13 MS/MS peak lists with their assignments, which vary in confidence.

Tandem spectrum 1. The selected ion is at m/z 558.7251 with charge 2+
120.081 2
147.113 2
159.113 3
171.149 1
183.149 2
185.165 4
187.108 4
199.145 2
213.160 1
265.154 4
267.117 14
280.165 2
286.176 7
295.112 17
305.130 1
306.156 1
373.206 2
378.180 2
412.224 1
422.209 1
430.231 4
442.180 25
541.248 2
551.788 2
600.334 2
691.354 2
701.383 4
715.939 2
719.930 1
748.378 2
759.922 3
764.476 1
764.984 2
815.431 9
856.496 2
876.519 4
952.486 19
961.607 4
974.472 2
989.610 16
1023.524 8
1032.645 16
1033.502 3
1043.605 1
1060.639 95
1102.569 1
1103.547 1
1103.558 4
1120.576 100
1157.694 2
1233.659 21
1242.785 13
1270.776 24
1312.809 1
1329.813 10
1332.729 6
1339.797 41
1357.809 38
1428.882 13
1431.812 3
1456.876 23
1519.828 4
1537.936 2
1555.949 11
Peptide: no confident match
Measured neutral mass: 1115.436 Da

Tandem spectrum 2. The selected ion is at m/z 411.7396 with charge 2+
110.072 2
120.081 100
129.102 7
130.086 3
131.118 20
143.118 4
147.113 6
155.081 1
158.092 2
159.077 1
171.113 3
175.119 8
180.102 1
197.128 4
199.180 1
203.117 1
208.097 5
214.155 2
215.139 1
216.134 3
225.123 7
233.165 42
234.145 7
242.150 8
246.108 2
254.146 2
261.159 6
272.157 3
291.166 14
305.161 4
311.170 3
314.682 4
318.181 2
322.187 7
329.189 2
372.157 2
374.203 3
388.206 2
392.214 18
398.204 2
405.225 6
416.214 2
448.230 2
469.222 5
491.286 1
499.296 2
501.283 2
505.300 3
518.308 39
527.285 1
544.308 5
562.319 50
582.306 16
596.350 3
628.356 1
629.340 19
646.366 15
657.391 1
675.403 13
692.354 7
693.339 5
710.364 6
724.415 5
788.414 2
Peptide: FLGLTGSK - 98%
Mass error: -0.1 ppm | Measured neutral mass: 821.465 Da | Residues whose order the peaks leave open: none
Ions assigned:
ion	m/z
Imm-F	120.081
y1-H2O	129.102
y1-NH3	130.086
internal LG-CO	143.118
y1	147.113
internal TG	159.077
internal LG	171.113
internal LT-H2O	197.128
internal LT	215.139
y2-H2O	216.134
a2	233.165
y2	234.145
internal TGS	246.108
b2	261.159
y3	291.166
b3	318.181
y4-H2O	374.203
y4	392.214
y5	505.300
y6-H2O	544.308
y6	562.319
y7-H2O	657.391
y7	675.403

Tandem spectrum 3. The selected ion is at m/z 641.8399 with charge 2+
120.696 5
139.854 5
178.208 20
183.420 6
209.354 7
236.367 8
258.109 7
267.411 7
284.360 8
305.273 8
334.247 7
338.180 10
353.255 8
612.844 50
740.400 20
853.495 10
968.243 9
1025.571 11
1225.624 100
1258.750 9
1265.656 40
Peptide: QETAINIAHSAK - 75% / none of these - 25%
Measured neutral mass: 1281.665 Da
Ions assigned:
ion	m/z
b2	258.109
y7	740.400
y8	853.495
y10	1025.571

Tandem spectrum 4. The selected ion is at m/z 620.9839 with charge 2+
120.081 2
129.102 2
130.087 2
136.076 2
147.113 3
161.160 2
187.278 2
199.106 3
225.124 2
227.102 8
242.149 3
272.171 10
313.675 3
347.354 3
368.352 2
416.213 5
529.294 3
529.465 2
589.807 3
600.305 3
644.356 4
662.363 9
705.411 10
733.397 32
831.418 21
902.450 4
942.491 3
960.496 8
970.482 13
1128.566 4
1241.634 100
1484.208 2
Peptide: unknown
Measured neutral mass: 1239.953 Da

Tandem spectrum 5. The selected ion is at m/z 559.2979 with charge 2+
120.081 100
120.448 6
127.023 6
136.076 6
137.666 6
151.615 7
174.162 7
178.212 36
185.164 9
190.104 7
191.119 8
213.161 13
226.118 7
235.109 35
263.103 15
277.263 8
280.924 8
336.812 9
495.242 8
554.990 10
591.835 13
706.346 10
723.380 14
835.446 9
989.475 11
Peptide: no confident match
Measured neutral mass: 1116.581 Da

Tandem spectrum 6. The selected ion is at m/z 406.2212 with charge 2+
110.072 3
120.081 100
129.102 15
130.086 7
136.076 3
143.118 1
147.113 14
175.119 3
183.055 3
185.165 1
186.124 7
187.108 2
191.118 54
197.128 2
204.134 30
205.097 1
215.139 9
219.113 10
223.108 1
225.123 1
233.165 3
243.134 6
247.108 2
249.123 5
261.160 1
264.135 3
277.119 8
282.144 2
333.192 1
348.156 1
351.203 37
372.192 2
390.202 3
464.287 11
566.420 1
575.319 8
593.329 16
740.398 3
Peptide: AFEIFGK - 95%
Mass error: +0.3 ppm | Measured neutral mass: 810.428 Da | Residues whose order the peaks leave open: none
Ions assigned:
ion	m/z
Imm-F	120.081
y1-H2O	129.102
y1-NH3	130.086
y1	147.113
y2-H2O	186.124
y2-NH3	187.108
a2	191.118
y2	204.134
internal FG	205.097
internal EI-CO	215.139
b2	219.113
internal EI-H2O	225.123
internal IF-CO	233.165
internal EI	243.134
internal FE-CO	249.123
internal IF	261.160
internal FE	277.119
y3-H2O	333.192
b3	348.156
y3	351.203
internal FEI-H2O	372.192
internal FEI	390.202
y4	464.287
y5-H2O	575.319
y5	593.329
y6	740.398

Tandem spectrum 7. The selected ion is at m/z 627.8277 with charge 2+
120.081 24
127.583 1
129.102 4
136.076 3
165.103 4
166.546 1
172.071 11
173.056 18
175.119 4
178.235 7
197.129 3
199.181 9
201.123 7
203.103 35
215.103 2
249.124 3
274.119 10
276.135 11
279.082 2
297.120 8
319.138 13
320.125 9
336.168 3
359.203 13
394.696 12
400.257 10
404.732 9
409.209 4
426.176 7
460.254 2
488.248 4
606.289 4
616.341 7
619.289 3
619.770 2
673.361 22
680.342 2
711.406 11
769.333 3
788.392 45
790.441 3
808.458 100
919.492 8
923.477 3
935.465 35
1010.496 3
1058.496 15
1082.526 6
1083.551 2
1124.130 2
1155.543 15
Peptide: unassigned
Measured neutral mass: 1253.641 Da

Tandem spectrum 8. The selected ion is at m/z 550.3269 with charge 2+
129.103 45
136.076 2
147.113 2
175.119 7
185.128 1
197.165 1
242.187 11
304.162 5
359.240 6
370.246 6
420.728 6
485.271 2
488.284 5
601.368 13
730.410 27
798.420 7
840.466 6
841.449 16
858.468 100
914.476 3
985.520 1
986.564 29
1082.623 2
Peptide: LKQELEALR - 99%
Mass error: -0.4 ppm | Measured neutral mass: 1098.639 Da | Residues whose order the peaks leave open: A7-L8
Ions assigned:
ion	m/z
y1	175.119
internal AL	185.128
b2	242.187
y3	359.240
b3	370.246
y7-H2O²⁺	420.728
y8-NH3²⁺	485.271
y4	488.284
y5	601.368
y6	730.410
y7-H2O	840.466
y7-NH3	841.449
y7	858.468
y8	986.564

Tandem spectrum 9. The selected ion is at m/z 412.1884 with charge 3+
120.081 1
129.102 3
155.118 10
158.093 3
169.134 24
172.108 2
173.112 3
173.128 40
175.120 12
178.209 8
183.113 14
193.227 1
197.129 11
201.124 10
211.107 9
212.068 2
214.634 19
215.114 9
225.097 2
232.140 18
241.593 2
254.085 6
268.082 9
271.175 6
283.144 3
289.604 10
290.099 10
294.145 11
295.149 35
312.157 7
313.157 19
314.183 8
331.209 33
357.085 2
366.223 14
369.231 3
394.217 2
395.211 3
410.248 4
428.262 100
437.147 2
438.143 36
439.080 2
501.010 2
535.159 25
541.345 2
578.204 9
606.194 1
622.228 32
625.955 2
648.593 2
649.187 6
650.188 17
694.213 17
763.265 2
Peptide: unknown
Measured neutral mass: 1233.543 Da

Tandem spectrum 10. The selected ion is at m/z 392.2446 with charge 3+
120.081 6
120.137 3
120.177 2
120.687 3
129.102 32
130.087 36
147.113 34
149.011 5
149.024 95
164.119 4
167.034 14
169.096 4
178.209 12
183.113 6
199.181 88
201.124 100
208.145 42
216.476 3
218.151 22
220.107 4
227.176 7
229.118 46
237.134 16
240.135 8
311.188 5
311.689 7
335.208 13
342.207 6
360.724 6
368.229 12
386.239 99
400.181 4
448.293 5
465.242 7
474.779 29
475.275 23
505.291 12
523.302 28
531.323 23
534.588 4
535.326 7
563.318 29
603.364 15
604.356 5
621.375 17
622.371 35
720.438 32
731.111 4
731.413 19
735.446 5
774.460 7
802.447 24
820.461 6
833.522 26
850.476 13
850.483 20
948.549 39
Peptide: unknown
Measured neutral mass: 1173.712 Da

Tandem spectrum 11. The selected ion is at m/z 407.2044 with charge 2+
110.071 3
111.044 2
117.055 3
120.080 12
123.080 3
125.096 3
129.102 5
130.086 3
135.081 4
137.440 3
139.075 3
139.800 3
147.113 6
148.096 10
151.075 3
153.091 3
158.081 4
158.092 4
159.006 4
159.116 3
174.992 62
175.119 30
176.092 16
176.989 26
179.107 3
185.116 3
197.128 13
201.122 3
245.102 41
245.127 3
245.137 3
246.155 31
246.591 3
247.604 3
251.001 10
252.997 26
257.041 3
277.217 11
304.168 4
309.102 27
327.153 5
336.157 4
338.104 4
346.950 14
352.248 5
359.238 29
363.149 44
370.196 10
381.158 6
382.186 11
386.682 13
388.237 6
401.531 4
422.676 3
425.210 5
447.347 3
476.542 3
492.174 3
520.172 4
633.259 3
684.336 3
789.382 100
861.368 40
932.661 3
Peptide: unidentified
Measured neutral mass: 812.394 Da

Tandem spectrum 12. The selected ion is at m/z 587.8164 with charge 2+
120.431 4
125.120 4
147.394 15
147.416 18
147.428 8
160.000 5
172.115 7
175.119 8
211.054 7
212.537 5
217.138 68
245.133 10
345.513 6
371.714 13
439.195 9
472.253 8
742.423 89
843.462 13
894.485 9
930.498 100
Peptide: MLSTPQTLQR - 90%
Mass error: +0.6 ppm | Measured neutral mass: 1173.618 Da | Residues whose order the peaks leave open: M1-L2, P5-Q9
Ions assigned:
ion	m/z
y1	175.119
a2	217.138
b2	245.133
y6²⁺	371.714
y6	742.423
y7	843.462
y8	930.498

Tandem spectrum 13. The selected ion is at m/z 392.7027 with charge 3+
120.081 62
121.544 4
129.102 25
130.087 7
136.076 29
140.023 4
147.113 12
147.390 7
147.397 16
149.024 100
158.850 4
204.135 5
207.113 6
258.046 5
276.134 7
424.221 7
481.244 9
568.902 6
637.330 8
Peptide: not identified
Measured neutral mass: 1175.086 Da

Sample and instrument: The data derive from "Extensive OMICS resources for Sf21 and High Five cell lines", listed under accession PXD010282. The study covers Spodoptera frugiperda and Trichoplusia ni. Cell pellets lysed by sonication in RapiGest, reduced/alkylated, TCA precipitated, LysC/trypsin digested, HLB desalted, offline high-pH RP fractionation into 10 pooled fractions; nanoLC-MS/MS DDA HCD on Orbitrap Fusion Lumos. Proteins were cut into peptides with trypsin. The peak lists were processed by MaxQuant, which moves fragments of known charge to their 1+ m/z.